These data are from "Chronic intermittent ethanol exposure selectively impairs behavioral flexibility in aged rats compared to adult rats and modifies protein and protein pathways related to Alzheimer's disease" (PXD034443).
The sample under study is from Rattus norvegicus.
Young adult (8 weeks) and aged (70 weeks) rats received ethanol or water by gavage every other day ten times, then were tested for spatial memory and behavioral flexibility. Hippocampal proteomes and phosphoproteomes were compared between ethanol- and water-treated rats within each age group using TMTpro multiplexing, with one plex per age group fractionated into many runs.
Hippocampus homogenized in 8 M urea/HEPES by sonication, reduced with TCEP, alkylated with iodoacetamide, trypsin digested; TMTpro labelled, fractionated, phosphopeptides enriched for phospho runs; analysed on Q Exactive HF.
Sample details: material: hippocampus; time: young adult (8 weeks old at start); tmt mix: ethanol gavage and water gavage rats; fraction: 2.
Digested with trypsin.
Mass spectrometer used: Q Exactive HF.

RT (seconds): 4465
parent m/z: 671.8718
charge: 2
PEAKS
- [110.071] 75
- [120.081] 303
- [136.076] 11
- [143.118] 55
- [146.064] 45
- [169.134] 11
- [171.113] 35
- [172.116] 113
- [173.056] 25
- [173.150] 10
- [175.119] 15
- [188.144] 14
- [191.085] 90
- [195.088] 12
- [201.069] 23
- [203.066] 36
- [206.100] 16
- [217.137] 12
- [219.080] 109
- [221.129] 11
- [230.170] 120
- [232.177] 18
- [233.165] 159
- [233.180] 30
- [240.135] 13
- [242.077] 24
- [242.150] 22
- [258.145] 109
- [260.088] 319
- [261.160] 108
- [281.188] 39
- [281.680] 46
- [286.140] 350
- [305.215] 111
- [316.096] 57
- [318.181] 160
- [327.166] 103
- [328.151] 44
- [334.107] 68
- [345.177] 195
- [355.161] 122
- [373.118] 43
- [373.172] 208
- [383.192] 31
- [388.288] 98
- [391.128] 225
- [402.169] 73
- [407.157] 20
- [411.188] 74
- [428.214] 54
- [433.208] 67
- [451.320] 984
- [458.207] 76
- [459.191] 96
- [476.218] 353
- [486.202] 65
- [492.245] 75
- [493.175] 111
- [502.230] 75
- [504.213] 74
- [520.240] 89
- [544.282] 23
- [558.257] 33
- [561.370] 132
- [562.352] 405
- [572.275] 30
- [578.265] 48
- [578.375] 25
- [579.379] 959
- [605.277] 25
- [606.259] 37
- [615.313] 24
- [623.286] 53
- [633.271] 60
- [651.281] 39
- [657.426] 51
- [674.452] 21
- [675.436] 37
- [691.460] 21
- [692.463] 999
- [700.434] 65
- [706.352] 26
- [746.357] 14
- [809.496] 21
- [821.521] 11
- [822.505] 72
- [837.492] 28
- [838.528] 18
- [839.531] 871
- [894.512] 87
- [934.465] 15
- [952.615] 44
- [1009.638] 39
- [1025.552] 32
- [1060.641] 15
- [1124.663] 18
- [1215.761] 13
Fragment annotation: y1 +K[TMTpro] (451.320), y2 +Q (579.379), y3 +L (692.463), y4 +F (839.531), y5 +L (952.615), y6 +G (1009.638), y7 +D (1124.663), b2 +MS (219.080), b3 +D (334.107), b4 +G (391.128), b5 +L (504.213), b6 +F (651.281), y2-H2O (561.370), y2-NH3 (562.352), y3-H2O (674.452), y3-NH3 (675.436), y4-H2O (821.521), y4-NH3 (822.505), b2-H2O (201.069), b3-H2O (316.096), b4-H2O (373.118), b5-H2O (486.202), b6-H2O (633.271), b7-H2O (746.357), a2 (191.085), a5 (476.218), a6 (623.286), int(GL-CO) (143.118), int(GL) (171.113), int(DG) (173.056), int(SD) (203.066), int(LF-CO) (233.165), int(SDG-H2O) (242.077), int(LQ) (242.150), int(SDG) (260.088), int(LF) (261.160), int(DGL) (286.140), int(GLF) (318.181), int(SDGL) (373.172), int(DGLF) (433.208), Imm-F (120.081), cleaved tag (305.215)
Potential peptides: {"MSDGLFLQK[TMTpro]": "confident"}
Chemical formula: C54[13C]7H100N12[15N]2O17S; Stretches of unproven order: M1-S2